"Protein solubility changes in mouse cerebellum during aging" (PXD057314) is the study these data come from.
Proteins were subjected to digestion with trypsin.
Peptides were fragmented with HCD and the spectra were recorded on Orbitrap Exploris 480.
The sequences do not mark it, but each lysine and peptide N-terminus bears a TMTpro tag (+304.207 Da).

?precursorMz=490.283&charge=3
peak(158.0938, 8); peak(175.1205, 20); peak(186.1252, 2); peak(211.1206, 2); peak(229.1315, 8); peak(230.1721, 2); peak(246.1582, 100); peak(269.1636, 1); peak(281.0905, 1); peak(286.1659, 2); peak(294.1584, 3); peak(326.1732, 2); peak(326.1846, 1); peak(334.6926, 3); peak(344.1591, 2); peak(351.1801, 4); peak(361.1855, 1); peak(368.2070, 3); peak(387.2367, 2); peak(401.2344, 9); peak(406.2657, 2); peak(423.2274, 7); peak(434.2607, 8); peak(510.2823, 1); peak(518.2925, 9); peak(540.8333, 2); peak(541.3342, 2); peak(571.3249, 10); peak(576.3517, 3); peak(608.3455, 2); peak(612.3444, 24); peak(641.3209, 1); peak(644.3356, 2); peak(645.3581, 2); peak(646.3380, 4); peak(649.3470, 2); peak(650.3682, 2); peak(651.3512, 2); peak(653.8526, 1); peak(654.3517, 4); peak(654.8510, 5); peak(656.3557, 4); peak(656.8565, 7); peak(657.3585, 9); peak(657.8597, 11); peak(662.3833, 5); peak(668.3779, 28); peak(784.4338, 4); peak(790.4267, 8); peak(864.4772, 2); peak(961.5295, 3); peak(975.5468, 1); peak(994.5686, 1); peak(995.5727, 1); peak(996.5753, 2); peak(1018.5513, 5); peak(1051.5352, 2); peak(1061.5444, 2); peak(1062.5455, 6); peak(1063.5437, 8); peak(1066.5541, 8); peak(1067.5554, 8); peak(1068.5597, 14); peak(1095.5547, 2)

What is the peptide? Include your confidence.
EGPGRPPLDAR (secure, 99%)

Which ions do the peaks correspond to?
- 175.1205: y1
- 246.1582: y2
- 361.1855: y3
- 571.3249: y5
- 286.1659: y5^2+
- 668.3779: y6
- 334.6926: y6^2+
- 518.2925: y10^2+
- 434.2607: b1
- 645.3581: b4
- 401.2344: b5^2+
- 995.5727: b7
- 612.3444: b9^2+
- 158.0938: y1-NH3
- 229.1315: y2-NH3
- 344.1591: y3-NH3
- 650.3682: y6-H2O
- 651.3512: y6-NH3
- 864.4772: y8-NH3
- 961.5295: y9-NH3
- 1018.5513: y10-NH3
- 784.4338: b5-NH3
- 406.2657: a1
- 326.1732: int. PLD
- 368.2070: int. GPGR
- 423.2274: int. PPLD